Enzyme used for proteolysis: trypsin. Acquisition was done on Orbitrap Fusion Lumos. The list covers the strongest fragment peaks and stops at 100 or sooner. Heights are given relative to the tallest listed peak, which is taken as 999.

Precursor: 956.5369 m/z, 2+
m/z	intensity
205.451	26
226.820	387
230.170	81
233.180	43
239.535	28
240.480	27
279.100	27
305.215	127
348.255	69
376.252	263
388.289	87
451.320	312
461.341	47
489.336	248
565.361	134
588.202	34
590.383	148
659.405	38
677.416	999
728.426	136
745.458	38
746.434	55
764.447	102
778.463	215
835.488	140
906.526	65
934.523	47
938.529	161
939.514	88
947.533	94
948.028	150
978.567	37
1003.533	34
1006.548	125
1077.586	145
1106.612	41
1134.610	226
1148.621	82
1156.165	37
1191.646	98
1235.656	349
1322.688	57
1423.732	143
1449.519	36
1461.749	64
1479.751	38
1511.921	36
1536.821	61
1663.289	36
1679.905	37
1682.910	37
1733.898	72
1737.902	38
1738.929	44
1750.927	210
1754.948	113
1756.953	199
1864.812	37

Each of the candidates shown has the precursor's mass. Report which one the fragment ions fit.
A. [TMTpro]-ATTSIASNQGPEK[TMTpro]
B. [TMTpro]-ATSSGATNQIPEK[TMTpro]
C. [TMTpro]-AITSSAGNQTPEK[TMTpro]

C, i.e. [TMTpro]-AITSSAGNQTPEK[TMTpro]. Matching b and y ions: 8 for A, 6 for B and 18 for C.

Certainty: firm
Ions assigned:
- y1, 451.320
- y4, 778.463
- y5, 906.526
- y7, 1077.586
- y8, 1148.621
- y10, 1322.688
- y11, 1423.732
- y12, 1536.821
- b1, 376.252
- b2, 489.336
- b3, 590.383
- b4, 677.416
- b5, 764.447
- b6, 835.488
- b8, 1006.548
- b9, 1134.610
- b10, 1235.656
- b12, 1461.749
- y6-NH3, 1003.533
- b4-H2O, 659.405
- b5-H2O, 746.434
- a1, 348.255
- a2, 461.341
- a9, 1106.612
- precursor-H2O++, 947.533
- precursor-NH3++, 948.028
- tag ion, 305.215